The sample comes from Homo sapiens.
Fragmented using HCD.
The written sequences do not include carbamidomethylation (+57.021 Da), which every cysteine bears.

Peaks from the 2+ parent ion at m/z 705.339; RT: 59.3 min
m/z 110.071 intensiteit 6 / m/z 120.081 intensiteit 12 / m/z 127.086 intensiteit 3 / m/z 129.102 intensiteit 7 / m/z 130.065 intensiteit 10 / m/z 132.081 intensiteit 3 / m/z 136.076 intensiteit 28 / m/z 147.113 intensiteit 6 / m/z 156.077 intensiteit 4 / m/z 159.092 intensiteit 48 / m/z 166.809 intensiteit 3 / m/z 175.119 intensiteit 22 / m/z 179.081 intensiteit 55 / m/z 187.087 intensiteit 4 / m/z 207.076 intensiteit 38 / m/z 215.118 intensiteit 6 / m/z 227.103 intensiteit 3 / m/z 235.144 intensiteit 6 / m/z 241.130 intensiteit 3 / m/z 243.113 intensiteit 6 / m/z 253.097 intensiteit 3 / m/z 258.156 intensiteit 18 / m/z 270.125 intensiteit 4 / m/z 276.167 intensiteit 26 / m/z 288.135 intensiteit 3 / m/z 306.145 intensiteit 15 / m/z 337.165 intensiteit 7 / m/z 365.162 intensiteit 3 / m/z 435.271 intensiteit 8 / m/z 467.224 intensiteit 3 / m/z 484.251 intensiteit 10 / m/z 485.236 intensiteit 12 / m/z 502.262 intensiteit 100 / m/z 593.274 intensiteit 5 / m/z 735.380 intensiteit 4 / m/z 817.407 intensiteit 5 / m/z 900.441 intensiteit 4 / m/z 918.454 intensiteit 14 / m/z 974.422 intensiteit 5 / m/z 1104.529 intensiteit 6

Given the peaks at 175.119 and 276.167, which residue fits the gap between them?
Peak-to-peak difference 101.048; matches threonine (T), residue mass 101.048.

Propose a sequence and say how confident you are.
(+43.01)-YVWTLSDPETR
Match confidence: very high

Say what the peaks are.
mz,ion
175.119,y1
276.167,y2
502.262,y4
817.407,y7
918.454,y8
1104.529,y9
207.076,b1
306.145,b2
593.274,b4
258.156,y2-H2O
484.251,y4-H2O
485.236,y4-NH3
900.441,y8-H2O
288.135,b2-H2O
179.081,a1
227.103,int. PE
136.076,Y immonium
159.092,W immonium

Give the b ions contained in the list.
b1, b2 and b4.

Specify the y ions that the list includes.
y1, y2, y4, y7, y8 and y9.